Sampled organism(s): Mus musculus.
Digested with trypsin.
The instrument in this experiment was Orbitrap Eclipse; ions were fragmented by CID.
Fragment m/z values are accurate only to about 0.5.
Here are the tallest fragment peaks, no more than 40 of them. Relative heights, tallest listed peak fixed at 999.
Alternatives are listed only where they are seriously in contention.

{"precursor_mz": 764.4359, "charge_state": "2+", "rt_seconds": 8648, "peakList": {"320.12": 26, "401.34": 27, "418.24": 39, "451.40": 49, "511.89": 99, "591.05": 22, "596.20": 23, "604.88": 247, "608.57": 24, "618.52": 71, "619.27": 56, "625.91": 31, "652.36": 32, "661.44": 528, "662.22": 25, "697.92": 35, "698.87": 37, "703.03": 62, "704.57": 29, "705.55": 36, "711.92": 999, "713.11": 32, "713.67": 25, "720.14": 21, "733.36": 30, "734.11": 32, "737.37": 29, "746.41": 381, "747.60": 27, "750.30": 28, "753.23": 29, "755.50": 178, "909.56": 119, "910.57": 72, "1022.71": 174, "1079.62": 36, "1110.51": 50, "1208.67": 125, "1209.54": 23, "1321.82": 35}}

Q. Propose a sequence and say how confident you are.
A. (+304.21)-LTVSGFLGELTS
Conf.: 0.99

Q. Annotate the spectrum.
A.
| m/z | ion |
|---|---|
| 755.50 | prec-H2O²⁺ |
| 1022.71 | b7 |
| 1208.67 | b9 |
| 909.56 | b6 |
| 618.52 | b3 |
| 1110.51 | y11 |
| 418.24 | b1 |
| 705.55 | b4 |
| 1079.62 | b8 |
| 1321.82 | b10 |
| 320.12 | y3 |
| 1209.54 | b9 13C |

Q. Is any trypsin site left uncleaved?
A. Zero.

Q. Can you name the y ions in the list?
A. y3 and y11.